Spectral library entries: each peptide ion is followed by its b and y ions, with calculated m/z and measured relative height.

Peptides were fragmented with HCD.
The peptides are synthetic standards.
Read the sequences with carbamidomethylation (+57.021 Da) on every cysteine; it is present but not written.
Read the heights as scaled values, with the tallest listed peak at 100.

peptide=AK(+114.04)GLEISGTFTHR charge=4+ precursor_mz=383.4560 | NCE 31
156.593  2 "y2++"
157.595  2 "b2++"
175.119  44 "y1"
186.106  2 "b3++"
207.116  6 "y3++"
280.651  19 "y4++"
312.178  34 "y2"
314.182  13 "b2"
331.174  26 "y5++"
359.685  37 "y6++"
371.204  18 "b3"
403.201  71 "y7++"
413.226  100 "y3"
459.743  10 "y8++"
484.288  18 "b4"
560.294  97 "y4"
613.330  37 "b5"
661.342  33 "y5"
718.363  47 "y6"
726.414  3 "b6"
805.395  93 "y7"
918.479  4 "y8"

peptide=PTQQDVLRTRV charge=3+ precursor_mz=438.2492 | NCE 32
118.086  5 "y1"
199.108  6 "b2"
322.714  13 "y5++"
372.248  24 "y6++"
375.235  4 "y3"
429.761  4 "y7++"
493.791  13 "y8++"
557.820  39 "y9++"
570.252  2 "b5"
608.344  100 "y10++"

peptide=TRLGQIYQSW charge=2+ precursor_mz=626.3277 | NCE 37
205.097  95 "y1"
258.156  12 "b2"
278.664  3 "b5++"
292.129  91 "y2"
371.240  3 "b3"
428.262  10 "b4"
556.320  84 "b5"
669.404  100 "b6"
832.468  65 "b7"
960.526  56 "b8"
1047.558  15 "b9"

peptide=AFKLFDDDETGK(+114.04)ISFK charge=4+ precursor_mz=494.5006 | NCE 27
147.113  28 "y1"
219.113  20 "b2"
247.652  4 "y4++"
294.181  28 "y2"
304.184  2 "b5++"
347.208  7 "b3"
361.697  10 "b6++"
368.721  15 "y5++"
381.213  84 "y3"
397.232  19 "y6++"
447.756  37 "y7++"
456.881  1 "y11+++"
460.292  20 "b4"
476.724  9 "b8++"
494.297  100 "y4"
505.904  2 "y12+++"
512.277  6 "y8++"
532.263  2 "b13+++"
541.245  3 "b9++"
561.274  7 "b14+++"
569.791  12 "y9++"
586.297  37 "y14+++"
591.769  2 "b10++"
607.360  11 "b5"
610.297  4 "b15+++"
627.304  13 "y10++"
635.319  37 "y15+++"
684.818  14 "y11++"
722.387  8 "b6"
736.435  16 "y5"
741.349  5 "b12++"
758.352  16 "y12++"
793.457  46 "y6"
797.891  1 "b13++"
814.894  15 "y13++"
878.941  1 "y14++"
894.504  24 "y7"
952.441  10 "b8"
1023.547  3 "y8"
1081.484  4 "b9"
1138.574  1 "y9"
1239.553  1 "b11"
1368.628  2 "y11"